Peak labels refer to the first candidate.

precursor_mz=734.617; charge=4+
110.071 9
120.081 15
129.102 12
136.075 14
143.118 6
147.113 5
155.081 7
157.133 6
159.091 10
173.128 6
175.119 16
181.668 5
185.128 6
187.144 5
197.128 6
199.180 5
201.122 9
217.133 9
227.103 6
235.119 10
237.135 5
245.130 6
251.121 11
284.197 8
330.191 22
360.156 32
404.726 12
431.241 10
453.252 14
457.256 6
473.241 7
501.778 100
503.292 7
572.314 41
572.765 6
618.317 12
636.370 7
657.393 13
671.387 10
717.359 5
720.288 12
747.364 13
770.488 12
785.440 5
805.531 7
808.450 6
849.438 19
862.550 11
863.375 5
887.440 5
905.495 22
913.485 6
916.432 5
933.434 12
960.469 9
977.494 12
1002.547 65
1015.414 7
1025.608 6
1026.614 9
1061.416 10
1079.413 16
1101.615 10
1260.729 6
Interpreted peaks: 175.119: y1 +R, 572.314: y6, 671.387: y7 +V, 808.450: y8 +H, 404.726: y8^2, 905.495: y9 +P, 453.252: y9^2, 1002.547: y10 +P, 501.778: y10^2, 1101.615: y11 +V, 636.370: y13^2 +AV, 1079.413: b10, 457.256: y5-18, 1015.414: b10-64, 157.133: internal LA-28, 185.128: internal LA, 197.128: internal VP, 217.133: internal PF-28, 227.103: internal EP, 235.119: internal PH, 237.135: internal HV, 245.130: internal PF, 284.197: internal LAV, 360.156: internal PFD, 431.241: internal VPPH, 473.241: internal PFDL, 110.071: Imm-H, 120.081: Imm-F
Suggested sequence: TM(+15.99)HFGDGTSEPFDLLAVVPPHVPSAAAR (good)
Elemental formula: C131H199N35O40S | Theoretical neutral mass: 2934.4334 Da | Matched intensity: 59% | Cleavages seen: 9 of 27 | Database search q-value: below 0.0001 | From protein: Possible dehydrogenase/reductase (Rv0331, O07255) | Species: Mycobacterium tuberculosis

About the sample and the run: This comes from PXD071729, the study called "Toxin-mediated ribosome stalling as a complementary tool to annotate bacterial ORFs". The biological source of the sample is Mycobacterium tuberculosis H37Rv. Protease for the digest: trypsin. Measured on Orbitrap Eclipse.